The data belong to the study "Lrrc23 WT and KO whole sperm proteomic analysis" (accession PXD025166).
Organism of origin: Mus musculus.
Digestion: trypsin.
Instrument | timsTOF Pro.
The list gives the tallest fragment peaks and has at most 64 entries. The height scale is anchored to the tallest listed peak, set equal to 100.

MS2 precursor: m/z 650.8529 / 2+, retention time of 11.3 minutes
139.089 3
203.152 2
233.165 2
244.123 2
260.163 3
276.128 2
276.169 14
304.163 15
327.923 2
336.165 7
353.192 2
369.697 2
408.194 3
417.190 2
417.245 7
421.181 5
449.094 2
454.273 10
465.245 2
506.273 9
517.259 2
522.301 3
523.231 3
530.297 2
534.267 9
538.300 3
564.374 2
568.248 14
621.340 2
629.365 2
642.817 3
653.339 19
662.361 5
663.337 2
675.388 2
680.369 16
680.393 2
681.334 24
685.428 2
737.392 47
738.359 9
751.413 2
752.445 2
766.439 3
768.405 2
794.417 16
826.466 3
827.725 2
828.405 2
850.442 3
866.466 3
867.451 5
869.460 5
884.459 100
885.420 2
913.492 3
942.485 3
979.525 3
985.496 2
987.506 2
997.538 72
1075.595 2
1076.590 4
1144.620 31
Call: (cam)-VFIFGPEHIGK (80%)
Observed mass: 1299.691 Da
Peak assignments: 276.169 [a2], 304.163 [b2], 417.245 [b3], 421.181 [internal-GPEH], 454.273 [y4], 465.245 [internal-FIFG], 534.267 [internal-PEHIG], 621.340 [b5], 662.361 [y6-H2O], 663.337 [y6-NH3], 680.369 [y6], 737.392 [y7], 884.459 [y8], 979.525 [y9-H2O], 997.538 [y9], 1144.620 [y10]